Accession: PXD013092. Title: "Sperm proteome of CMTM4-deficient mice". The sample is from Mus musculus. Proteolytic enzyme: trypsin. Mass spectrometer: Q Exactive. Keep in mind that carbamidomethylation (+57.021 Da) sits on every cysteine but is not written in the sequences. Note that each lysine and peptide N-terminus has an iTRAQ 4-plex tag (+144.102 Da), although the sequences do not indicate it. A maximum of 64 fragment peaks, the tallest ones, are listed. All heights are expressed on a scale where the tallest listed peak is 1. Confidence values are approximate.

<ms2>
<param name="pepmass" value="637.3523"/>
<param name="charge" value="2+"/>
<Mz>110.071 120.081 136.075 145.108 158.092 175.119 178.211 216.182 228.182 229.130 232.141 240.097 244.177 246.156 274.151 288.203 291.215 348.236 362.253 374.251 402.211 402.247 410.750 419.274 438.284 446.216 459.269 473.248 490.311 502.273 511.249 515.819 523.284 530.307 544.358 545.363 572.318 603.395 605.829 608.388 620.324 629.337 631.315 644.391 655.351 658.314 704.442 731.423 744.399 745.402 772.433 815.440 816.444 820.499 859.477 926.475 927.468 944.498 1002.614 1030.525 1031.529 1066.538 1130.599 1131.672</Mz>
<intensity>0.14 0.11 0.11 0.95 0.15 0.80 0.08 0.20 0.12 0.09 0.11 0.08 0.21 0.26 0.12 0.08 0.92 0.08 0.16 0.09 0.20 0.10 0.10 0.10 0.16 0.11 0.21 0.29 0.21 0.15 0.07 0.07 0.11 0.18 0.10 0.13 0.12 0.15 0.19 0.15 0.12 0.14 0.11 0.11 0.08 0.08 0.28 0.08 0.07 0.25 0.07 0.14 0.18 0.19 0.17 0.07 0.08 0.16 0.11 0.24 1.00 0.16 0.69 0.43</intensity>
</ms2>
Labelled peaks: 145.108 is tag ion; 158.092 is y1-NH3; 175.119 is y1; 216.182 is a1; 229.130 is y2-NH3; 244.177 is b1; 246.156 is y2; 459.269 is b3; 502.273 is y4; 530.307 is b4; 631.315 is y5; 744.399 is y6; 772.433 is b6; 815.440 is y7; 926.475 is y8-NH3; 1030.525 is y9
Ranked matches: {"VSQALEQQAR": 0.99}
Chemical formula: C50[13C]3H92N17[15N]O18
Theoretical neutral mass: 1272.6908 Da
Share of listed intensity explained: 31%
Bond coverage: 7 of 9
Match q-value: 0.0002
From protein: Bone marrow stromal antigen 2 (Bst2, Q8R2Q8)
Protein's organism: Mus musculus
Order taken from the database: S2-Q3